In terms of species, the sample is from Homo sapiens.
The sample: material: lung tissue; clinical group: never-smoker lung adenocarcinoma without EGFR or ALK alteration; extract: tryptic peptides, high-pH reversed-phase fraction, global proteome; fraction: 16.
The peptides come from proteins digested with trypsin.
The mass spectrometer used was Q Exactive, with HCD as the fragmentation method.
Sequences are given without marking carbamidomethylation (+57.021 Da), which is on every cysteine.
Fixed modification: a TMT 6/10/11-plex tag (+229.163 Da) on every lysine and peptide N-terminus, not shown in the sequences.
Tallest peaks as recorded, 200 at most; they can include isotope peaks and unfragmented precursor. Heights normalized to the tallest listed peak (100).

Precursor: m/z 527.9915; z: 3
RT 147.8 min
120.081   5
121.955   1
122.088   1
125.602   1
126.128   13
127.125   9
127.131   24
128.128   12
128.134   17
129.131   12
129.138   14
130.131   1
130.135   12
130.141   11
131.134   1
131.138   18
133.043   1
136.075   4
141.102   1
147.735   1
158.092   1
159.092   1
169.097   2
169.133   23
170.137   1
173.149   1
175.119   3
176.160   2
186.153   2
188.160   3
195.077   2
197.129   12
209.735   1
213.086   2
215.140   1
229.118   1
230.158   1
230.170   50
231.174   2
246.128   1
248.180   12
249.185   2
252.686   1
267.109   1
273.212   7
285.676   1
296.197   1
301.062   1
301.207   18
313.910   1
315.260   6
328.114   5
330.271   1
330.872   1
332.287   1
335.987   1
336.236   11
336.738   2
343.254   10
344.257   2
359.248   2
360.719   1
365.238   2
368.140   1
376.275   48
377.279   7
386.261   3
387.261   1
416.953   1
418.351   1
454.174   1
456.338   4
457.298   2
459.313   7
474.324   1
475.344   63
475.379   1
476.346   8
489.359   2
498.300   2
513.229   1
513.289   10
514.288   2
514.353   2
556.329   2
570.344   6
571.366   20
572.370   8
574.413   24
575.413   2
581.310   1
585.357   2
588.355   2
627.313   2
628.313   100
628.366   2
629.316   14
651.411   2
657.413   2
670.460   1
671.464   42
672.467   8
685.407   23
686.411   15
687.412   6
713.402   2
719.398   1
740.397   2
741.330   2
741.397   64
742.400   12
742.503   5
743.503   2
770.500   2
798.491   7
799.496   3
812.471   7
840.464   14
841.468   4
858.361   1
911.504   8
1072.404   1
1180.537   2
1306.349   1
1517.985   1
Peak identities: y1 (376.28), y2 (475.34), y3 (574.41), y4 (671.46), y4^2 (336.24), y5 (742.50), b1 (301.21), b3 (513.29), b4 (628.31), b5 (741.40), b6 (840.46), b7 (911.50), y1-NH3 (359.25), a1 (273.21), a5 (713.40), a6 (812.47), internal AP-CO (141.10), internal AP (169.10), internal PV-CO (169.13), internal PV (197.13), internal PD (213.09), internal DL (229.12), internal PVV (296.20), internal PDD (328.11), whole tag (230.17), tag reporter (126.13), tag reporter (127.13), tag reporter (127.13), tag reporter (128.13), tag reporter (128.13), tag reporter (129.13), tag reporter (129.14), tag reporter (130.13), tag reporter (130.14), tag reporter (130.14), tag reporter (131.13), tag reporter (131.14), internal PV-CO+i (170.14), whole tag+i (231.17), y4^2+i (336.74), y1+i (377.28), y2+i (476.35), b3+i (514.29), y3+i (575.41), b4+i (629.32), y4+i (672.47), b5+i (742.40), y5+i (743.50), b6+i (841.47)
Leading candidate: APDDLVAPVVK
How sure: confident, 99%
Modified residues: only the fixed ones
Formula: C67[13C]8H126N14[15N]2O20
Bond coverage: 9 of 10
Source protein: U4/U6 small nuclear ribonucleoprotein Prp4 (PRPF4, O43172)
Position in protein: 16-26
Taxon: Homo sapiens
Observed mass: 1580.953 Da
Order taken from the database: P2-D3